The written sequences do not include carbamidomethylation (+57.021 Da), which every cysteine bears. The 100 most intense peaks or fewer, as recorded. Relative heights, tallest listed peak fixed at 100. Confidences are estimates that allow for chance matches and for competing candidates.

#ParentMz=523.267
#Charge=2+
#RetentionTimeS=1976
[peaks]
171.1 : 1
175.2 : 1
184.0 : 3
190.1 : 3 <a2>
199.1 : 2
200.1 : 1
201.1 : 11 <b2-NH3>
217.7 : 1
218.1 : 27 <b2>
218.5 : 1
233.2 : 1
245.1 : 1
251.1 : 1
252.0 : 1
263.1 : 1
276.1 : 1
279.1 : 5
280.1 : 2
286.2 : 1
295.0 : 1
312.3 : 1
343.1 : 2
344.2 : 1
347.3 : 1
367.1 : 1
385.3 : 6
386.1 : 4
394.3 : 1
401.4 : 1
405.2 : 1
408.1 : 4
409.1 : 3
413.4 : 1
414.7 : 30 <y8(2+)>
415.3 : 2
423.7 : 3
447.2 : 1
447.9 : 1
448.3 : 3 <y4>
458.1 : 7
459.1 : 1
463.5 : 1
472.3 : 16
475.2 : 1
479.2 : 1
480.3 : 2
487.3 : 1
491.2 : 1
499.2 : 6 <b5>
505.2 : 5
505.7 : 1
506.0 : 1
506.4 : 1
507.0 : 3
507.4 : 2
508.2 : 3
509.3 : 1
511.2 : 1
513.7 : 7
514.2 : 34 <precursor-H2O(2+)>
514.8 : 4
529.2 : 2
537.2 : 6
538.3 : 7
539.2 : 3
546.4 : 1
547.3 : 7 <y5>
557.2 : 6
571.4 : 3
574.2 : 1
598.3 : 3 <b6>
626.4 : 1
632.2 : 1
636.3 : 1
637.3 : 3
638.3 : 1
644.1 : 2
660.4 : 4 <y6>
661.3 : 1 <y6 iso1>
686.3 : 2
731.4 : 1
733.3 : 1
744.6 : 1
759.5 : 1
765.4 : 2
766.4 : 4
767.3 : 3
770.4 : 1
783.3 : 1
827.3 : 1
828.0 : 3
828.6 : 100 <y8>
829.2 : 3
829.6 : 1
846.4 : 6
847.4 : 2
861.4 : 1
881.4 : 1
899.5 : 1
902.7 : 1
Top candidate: GCPAIVTAEK
Confidence: near certain
Mods: only the fixed ones
Theoretical neutral mass: 1044.5274 Da
Intensity explained: 55%
Protein match: Uncharacterized protein (AB1Y20_001293, A0AB34KC49)
Species: Prymnesium parvum
Neutral mass: 1044.519 Da
Order not fixed by the main ion series: G1-C2, P3-A4, T7-K10

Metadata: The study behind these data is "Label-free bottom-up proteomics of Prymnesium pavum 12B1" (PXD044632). The sample is from Prymnesium parvum. Protease: trypsin. Which instrument and fragmentation? Orbitrap Fusion and CID. Fragment masses are of low resolution, good to about 0.5 m/z.